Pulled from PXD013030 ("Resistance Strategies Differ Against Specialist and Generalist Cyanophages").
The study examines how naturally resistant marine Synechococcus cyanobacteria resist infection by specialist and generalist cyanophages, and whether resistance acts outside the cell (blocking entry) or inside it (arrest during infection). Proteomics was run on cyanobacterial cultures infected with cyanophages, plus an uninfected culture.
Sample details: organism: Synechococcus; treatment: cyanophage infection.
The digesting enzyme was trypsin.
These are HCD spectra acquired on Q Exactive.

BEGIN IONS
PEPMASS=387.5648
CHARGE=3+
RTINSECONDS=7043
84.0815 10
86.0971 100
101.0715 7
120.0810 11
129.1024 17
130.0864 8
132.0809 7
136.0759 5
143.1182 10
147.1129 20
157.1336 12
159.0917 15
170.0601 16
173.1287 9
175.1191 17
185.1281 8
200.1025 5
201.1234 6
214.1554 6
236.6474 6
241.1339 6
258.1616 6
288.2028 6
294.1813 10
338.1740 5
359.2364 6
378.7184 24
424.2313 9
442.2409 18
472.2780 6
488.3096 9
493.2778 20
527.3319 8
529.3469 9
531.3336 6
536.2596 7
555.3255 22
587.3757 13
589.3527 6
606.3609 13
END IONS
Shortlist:
1. RPTSLLAQFK (prob. 0.99)
Molecular formula: C53H89N15O14; Monoisotopic mass: 1159.6713 Da; Precursor mass error: +1.1 ppm; Share of listed intensity explained: 62%; Precursor neutral mass: 1159.673 Da; Order not shown by the fragments: R1-S4, A7-Q8
Interpreted peaks: imm(K-17) 84.0815, imm(L/I) 86.0971, imm(Q) 101.0715, imm(F) 120.0810, y1-18 129.1024, y1-17 130.0864, y1 147.1129, LA-28 internal 157.1336, SL-28 internal 173.1287, LA internal 185.1281, AQ internal 200.1025, SL internal 201.1234, y2 294.1813, b4-18 424.2313, b4 442.2409, y4 493.2778, a5 527.3319, b5 555.3255, y5 606.3609